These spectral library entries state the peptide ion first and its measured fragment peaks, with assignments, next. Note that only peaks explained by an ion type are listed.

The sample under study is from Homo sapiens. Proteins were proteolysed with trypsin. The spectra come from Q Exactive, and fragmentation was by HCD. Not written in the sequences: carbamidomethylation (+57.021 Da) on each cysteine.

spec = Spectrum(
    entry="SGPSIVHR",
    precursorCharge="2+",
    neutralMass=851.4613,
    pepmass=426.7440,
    peaks=[
    (70.066, 999, "imm(P)"),
    (354.715, 816, "y6++"),
    (611.369, 482, "y5"),
    (72.082, 455, "imm(V)"),
    (411.251, 410, "y3"),
    (175.121, 280, "y1"),
    (86.097, 273, "imm(L/I)"),
    (524.337, 263, "y4"),
    (383.226, 233, "y7++"),
    (312.183, 170, "y2"),
    (185.095, 161, "internal PS"),
    (110.073, 130, "imm(H)"),
    (145.062, 127, "b2"),
    (708.425, 121, "y6"),
    (117.067, 114, "a2"),
    (157.098, 112, "internal PS-CO"),
    (60.045, 97, "a1"),
    (127.088, 88, "internal GP-CO"),
    (242.116, 72, "b3"),
    (155.083, 67, "internal GP"),
    (167.084, 53, "internal PS-H2O"),
    (297.184, 51, "y5-H2O++"),
    (345.708, 51, "y6-H2O++"),
    (224.106, 49, "b3-H2O"),
    (374.218, 42, "y7-H2O++"),
    (424.227, 42, "b5-H2O"),
    (417.737, 40, "p-H2O++"),
    (329.150, 37, "b4"),
    (306.191, 35, "y5++"),
    (201.125, 32, "internal SI"),
    (112.088, 27, "imm(R-NH3)"),
    (295.156, 25, "y2-NH3"),
    (346.204, 25, "y6-NH3++"),
    (593.359, 21, "y5-H2O")
]
)
Match probability: 99%

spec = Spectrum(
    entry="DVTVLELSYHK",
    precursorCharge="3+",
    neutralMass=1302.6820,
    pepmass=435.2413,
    peaks=[
    (187.110, 999, "a2"),
    (889.486, 325, "y7"),
    (647.361, 168, "y5"),
    (129.104, 167, "y1-H2O"),
    (776.405, 152, "y6"),
    (147.115, 132, "y1"),
    (215.102, 125, "b2"),
    (110.073, 118, "imm(H)"),
    (534.272, 118, "y4"),
    (284.175, 115, "y2"),
    (445.243, 92, "y7++"),
    (130.088, 73, "y1-NH3"),
    (136.077, 68, "imm(Y)"),
    (266.164, 60, "y2-H2O"),
    (102.056, 56, "imm(E)"),
    (871.466, 39, "y7-H2O"),
    (298.142, 39, "b3-H2O")
]
)
Match probability: 99%